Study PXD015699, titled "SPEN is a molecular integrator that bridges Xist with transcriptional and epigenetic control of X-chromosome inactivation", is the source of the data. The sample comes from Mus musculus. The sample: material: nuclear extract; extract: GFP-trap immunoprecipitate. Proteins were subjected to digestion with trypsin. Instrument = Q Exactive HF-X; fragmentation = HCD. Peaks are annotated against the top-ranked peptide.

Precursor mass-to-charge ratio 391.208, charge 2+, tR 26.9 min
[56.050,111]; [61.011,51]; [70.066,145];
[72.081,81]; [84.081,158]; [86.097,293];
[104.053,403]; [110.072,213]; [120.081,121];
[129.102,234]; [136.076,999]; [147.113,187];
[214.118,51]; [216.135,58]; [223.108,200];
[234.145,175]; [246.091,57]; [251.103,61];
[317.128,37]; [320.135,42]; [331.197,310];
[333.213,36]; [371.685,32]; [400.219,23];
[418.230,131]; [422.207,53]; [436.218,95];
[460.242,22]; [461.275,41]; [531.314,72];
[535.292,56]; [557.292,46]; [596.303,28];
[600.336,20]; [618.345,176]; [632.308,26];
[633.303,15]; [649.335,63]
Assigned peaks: 136.076 Y immonium | 331.197 y3 | 86.097 L/I immonium | 129.102 y1-H2O | 223.108 a2 | 147.113 y1 | 618.345 y6 | 234.145 y2 | 84.081 K-NH3 immonium | 70.066 P immonium | 418.230 y4 | 531.314 y5 | 251.103 b2 | 216.135 y2-H2O | 400.219 y4-H2O | 600.336 y6-H2O
Putative IDs:
1) YSLSPSK (99%)
Mods: none
Share of listed intensity explained: 66%
Bonds covered: 6 of 6
Protein match: E3 SUMO-protein ligase RanBP2 (Ranbp2, Q9ERU9)
Position in protein: 785-791
Taxon: Mus musculus
Order taken from the database: none